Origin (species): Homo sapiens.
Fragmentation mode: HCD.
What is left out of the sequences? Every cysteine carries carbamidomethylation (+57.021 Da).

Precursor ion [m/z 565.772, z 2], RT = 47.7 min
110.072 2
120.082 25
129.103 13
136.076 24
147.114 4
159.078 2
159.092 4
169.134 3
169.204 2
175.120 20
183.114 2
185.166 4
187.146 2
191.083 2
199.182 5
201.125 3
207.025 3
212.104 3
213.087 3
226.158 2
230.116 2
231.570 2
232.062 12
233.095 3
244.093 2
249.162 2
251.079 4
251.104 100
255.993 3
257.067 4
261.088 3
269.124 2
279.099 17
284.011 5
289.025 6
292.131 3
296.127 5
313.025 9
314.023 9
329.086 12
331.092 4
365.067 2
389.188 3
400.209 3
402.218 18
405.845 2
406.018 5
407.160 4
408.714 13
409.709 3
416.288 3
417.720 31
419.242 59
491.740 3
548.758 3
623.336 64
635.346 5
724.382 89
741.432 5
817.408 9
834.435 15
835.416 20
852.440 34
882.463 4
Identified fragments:
  120.08 Imm-F
  136.08 Imm-Y
  159.08 int TG
  175.12 y1
  212.10 int QT-H2O
  230.12 int QT
  251.10 a2
  261.09 b2-H2O
  279.10 b2
  292.13 int YQ
  402.22 y3-NH3
  407.16 b3
  417.72 y7-H2O++
  419.24 y3
  623.34 y5
  724.38 y6
  834.44 y7-H2O
  835.42 y7-NH3
  852.44 y7
Proposed sequence: DYQTGFPFR
Certainty: 0.99
Modifications: none
Explained intensity: 73%
Cleavages seen: 5 of 8
Source protein: Osteomodulin (OMD, Q99983)
Protein positions: 38-46
Taxon: Homo sapiens
Measured neutral mass: 1129.529 Da